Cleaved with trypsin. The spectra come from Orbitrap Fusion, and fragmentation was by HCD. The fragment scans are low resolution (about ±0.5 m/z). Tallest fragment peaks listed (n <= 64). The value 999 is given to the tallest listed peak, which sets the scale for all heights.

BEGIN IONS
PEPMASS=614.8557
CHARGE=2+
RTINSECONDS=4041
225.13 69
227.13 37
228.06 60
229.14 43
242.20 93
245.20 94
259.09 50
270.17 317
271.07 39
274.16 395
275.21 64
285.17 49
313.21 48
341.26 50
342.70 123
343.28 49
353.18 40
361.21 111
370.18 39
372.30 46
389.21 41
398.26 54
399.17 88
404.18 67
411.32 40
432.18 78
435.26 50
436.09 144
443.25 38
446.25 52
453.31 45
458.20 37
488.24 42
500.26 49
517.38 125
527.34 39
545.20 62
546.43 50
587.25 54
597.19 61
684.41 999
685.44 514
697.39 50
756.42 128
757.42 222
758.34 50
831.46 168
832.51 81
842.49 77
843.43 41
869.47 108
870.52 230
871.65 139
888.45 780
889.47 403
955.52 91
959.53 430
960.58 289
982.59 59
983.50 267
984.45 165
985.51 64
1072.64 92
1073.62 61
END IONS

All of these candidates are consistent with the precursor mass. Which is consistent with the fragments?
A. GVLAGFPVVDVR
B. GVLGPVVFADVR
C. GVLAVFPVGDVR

A, that is, GVLAGFPVVDVR.

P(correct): 0.99
Fragment assignments:
ion	m/z
y6	684.41
y8	888.45
y6 isotope	685.44
y9	959.53
y8 isotope	889.47
y2	274.16
b3	270.17
y9 isotope	960.58
y8-H2O	870.52
y7	831.46
y8-H2O isotope	871.65
y6²⁺	342.70
a3	242.20
y10	1072.64
b10	955.52
y7 isotope	832.51
b6	545.20
y10 isotope	1073.62
y5	587.25
b5	398.26
b4	341.26
a4	313.21
y4	488.24
y3	389.21
b6-H2O	527.34
a5	370.18